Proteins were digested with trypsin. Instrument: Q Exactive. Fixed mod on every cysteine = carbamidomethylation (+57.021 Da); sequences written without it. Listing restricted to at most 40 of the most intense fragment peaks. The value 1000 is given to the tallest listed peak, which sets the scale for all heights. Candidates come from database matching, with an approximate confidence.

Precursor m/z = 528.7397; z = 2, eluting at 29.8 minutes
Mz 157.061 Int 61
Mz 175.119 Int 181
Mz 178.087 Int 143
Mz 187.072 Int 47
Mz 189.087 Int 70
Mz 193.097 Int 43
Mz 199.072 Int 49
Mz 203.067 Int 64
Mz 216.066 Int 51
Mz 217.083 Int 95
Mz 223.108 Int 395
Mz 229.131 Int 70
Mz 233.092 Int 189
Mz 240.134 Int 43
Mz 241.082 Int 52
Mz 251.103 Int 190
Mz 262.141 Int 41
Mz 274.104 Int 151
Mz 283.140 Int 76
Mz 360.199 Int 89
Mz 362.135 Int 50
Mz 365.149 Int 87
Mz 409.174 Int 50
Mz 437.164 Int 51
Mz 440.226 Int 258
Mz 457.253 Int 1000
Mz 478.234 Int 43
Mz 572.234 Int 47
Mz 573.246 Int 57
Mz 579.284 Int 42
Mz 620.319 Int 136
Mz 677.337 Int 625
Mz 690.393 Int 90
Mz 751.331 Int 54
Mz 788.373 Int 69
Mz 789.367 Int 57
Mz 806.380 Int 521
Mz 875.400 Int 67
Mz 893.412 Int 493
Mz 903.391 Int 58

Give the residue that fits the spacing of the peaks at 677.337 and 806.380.
The distance between the peaks is 129.043, which fits the residue mass of glutamate (E), 129.043.

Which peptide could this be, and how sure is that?
YSEGYPGQR
Reliability: 90%

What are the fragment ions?
m/z 175.119: y1
m/z 187.072: EG internal
m/z 189.087: SE-CO internal
m/z 199.072: SE-H2O internal
m/z 217.083: SE internal
m/z 223.108: a2
m/z 229.131: y4++
m/z 233.092: b2-H2O
m/z 251.103: b2
m/z 274.104: SEG internal
m/z 283.140: PGQ internal
m/z 360.199: y3
m/z 362.135: b3-H2O
m/z 409.174: a4
m/z 437.164: b4
m/z 440.226: y4-NH3
m/z 457.253: y4
m/z 620.319: y5
m/z 677.337: y6
m/z 788.373: y7-H2O
m/z 806.380: y7
m/z 875.400: y8-H2O
m/z 893.412: y8

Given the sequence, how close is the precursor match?
The expected m/z is 528.7409, making the error -2.2 ppm.

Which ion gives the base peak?
The peak at m/z 457.253 is assigned to y4, which represents the last 4 residues (PGQR), charge 1+.

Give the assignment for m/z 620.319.
The ion y5 gives the peak at m/z 620.319; it corresponds to the last 5 residues (YPGQR), charge 1+.